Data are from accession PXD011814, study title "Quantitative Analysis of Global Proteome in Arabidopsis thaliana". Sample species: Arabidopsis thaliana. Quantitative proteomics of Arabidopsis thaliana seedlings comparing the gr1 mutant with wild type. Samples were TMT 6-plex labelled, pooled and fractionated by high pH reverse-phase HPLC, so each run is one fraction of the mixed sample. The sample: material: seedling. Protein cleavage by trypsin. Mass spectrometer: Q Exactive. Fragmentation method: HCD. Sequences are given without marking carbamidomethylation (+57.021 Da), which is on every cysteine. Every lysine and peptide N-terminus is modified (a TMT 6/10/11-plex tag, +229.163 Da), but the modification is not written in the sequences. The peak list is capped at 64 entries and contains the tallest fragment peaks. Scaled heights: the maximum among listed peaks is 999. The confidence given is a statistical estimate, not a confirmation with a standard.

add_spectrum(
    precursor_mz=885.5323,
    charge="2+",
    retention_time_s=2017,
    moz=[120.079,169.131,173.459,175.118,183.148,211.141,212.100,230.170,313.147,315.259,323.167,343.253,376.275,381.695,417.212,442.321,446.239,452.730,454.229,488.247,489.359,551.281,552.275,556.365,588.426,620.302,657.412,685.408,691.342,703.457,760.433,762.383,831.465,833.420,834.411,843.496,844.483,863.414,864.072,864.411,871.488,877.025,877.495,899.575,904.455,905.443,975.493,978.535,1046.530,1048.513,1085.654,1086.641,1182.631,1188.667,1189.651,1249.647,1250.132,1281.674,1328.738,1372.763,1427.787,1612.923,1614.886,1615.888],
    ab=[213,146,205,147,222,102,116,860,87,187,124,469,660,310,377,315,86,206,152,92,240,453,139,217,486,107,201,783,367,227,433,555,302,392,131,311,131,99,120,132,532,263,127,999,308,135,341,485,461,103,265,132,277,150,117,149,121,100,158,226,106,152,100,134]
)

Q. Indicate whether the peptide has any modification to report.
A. No, none to report.

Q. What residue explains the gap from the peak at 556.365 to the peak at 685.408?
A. A difference of 129.043 is observed; it matches glutamate (E), residue mass 129.043.

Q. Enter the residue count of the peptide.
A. 11 residues long.

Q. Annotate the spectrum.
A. [(376.275, "y(1)"), (489.359, "y(2)"), (588.426, "y(3)"), (703.457, "y(4)"), (899.575, "y(6)"), (1085.654, "y(7)"), (1328.738, "y(9)"), (343.253, "b(1)"), (442.321, "b(2)"), (556.365, "b(3)"), (685.408, "b(4)"), (871.488, "b(5)"), (1182.631, "b(8)"), (315.259, "a(1)"), (657.412, "a(4)"), (843.496, "a(5)"), (877.025, "p-NH3^2"), (230.170, "whole tag")]

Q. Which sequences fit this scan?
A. LVNEWPVDVIK, 0.99